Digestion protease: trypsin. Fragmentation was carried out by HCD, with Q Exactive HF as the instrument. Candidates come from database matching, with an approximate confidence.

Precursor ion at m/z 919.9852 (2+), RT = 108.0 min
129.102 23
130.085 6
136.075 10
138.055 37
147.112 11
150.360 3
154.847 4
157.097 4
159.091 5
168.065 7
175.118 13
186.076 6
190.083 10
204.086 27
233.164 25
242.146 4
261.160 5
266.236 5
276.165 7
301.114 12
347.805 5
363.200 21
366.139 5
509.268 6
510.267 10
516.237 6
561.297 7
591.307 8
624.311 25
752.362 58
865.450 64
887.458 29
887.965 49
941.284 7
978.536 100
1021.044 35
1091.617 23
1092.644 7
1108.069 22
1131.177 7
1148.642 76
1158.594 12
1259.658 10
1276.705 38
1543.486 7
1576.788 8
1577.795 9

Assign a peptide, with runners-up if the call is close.
KLEM[Oxidation]TELLLQQFSSR (confidence 99%)

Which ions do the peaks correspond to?
175.118 y1
624.311 y5
752.362 y6
865.450 y7
978.536 y8
1091.617 y9
1577.795 b13

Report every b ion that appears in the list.
b13.

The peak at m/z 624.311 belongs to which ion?
Peak m/z 624.311 -> y5: the last 5 residues (QFSSR), charge 1+.